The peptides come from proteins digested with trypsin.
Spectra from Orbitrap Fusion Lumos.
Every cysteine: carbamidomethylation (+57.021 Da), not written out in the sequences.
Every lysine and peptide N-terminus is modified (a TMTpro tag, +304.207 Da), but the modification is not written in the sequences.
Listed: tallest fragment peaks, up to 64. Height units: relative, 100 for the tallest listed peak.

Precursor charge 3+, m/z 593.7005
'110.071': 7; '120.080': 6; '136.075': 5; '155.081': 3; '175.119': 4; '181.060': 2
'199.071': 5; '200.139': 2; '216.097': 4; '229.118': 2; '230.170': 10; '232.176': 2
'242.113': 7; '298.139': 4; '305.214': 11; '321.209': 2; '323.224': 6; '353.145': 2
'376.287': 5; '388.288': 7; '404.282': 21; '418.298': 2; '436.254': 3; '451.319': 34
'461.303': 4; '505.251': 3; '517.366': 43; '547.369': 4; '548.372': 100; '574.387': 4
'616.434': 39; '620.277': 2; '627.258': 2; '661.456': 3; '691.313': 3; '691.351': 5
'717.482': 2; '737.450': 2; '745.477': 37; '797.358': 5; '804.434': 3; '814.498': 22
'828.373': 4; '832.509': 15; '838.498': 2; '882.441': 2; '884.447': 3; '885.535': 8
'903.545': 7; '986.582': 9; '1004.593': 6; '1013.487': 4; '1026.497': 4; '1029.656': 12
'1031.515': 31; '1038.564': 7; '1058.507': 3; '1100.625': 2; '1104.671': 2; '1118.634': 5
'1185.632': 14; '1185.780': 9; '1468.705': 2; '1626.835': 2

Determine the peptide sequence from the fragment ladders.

The precursor at m/z 593.7005 with charge 3+ has a neutral mass of 1778.080 Da.

y ladder (C-terminus first), start = water + proton (19.018):
y1 451.319: +432.301 = K(+304.21)
y2 548.372: +97.053 = P
y3 661.456: +113.084 = L/I
Last y ion to whole peptide (MH+): 1117.63 = a gap of unknown composition

b ladder, read from the N-terminal end, beginning with a proton (1.007):
b1 404.282: +403.275 = V with the terminal +304.21
b2 517.366: +113.084 = L/I
b3 616.434: +99.068 = V
b4 745.477: +129.043 = E
b5 832.509: +87.032 = S
b6 903.545: +71.036 = A
b7 1004.593: +101.048 = T
b8 1118.634: +114.041 = N
MH+ minus water minus the last b ion: 642.44 = a gap of unknown composition

Match = VIVESATNIPK, mass (calc.) = 1778.080 Da. Telling L from I takes more than these masses.

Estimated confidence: 0.99
Interpreted peaks: {"548.372": "y2+", "517.366": "b2+", "616.434": "b3+", "745.477": "b4+", "451.319": "y1+", "814.498": "b5-H2O+", "404.282": "b1+", "832.509": "b5+", "305.214": "intact tag", "986.582": "b7-H2O+", "885.535": "b6-H2O+", "903.545": "b6+", "1004.593": "b7+", "1118.634": "b8+", "376.287": "a1+", "216.097": "int TN", "661.456": "y3+", "229.118": "int VE", "717.482": "a4+", "1100.625": "b8-H2O+"}